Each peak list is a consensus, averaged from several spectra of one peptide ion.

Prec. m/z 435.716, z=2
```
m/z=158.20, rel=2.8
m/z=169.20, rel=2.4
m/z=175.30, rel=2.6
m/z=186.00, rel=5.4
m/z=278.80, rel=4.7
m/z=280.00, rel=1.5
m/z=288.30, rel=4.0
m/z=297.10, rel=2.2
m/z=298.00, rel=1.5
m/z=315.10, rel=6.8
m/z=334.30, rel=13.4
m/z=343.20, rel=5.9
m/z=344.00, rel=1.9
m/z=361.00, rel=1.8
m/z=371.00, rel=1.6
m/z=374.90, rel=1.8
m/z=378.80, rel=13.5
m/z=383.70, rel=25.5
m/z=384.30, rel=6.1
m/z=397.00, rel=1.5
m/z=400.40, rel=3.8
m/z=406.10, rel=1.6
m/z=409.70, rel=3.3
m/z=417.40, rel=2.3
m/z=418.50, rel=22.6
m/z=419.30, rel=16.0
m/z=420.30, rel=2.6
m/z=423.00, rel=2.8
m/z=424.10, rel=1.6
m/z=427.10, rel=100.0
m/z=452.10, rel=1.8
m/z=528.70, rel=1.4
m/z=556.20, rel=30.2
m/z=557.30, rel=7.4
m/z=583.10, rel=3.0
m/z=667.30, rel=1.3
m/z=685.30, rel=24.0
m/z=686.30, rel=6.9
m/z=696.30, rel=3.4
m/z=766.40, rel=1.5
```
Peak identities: 175.30 y1, 288.30 y2, 556.20 y4, 278.80 y4²⁺, 685.30 y5, 343.20 y5²⁺, 378.80 y6²⁺, 186.00 b2, 315.10 b3, 583.10 b5, 696.30 b6, 334.30 y5-H2O²⁺, 169.20 b2-NH3, 297.10 b3-H2O, 427.10 parent-H2O²⁺, 557.30 y4 M+1, 686.30 y5 M+1
Suggested sequence: NAEHMLR
Match confidence: 99%
Lower-ranked matches: none found
Protein: Large ribosomal subunit protein uL2 (rplB, P60422)
Position in protein: 197-203
Residues whose order the peaks leave open: H4-M5

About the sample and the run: Origin (species): Escherichia coli. MS2 fragmentation method: CID. Fragment m/z values are accurate only to about 0.5.